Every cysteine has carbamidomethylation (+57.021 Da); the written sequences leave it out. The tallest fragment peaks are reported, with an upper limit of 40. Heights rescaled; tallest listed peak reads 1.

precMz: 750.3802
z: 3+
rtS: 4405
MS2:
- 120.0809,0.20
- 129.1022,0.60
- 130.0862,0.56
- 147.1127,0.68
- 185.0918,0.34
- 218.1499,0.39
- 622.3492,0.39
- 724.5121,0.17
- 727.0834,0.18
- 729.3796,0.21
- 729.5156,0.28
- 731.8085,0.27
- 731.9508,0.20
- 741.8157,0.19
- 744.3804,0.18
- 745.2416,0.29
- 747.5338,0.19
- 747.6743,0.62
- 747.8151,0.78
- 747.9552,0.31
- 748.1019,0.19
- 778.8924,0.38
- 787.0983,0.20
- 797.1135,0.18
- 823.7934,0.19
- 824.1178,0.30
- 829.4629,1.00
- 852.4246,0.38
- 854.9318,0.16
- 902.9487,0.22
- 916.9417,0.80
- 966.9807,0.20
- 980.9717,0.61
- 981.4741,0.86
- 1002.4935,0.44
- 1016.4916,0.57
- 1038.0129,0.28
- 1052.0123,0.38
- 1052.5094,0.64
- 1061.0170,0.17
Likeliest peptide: LSEWEREREIVEFEQAAK
Probability: 90%
Modifications: none; Chemical formula: C99H153N27O33; Mass error: +2.8 ppm; Cleavages seen: 6 of 17; Protein: G patch domain-containing protein 1 homolog (LOC113494288, A0A7E5VJJ0); Location: 487-504
Identified fragments: 120.0809 = immonium F; 129.1022 = y1-18; 130.0862 = y1-17; 147.1127 = y1; 218.1499 = y2; 744.3804 = p-18^3; 778.8924 = b12^2; 852.4246 = b13^2; 916.9417 = b14^2; 980.9717 = b15^2; 981.4741 = b15^2 M+1; 1016.4916 = b16^2; 1052.0123 = b17^2; 1052.5094 = b17^2 M+1

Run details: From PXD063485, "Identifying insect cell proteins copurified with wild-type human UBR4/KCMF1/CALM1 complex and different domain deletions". Derived from Trichoplusia ni. Experimental condition: strain: High Five cells; material: purified recombinant human UBR4/KCMF1/CALM1 complex with copurified insect proteins; extract: HisTrap affinity and size-exclusion purification. Cleaved with trypsin. Mass spectrometer: Orbitrap Exploris 480. Fragmentation method: HCD.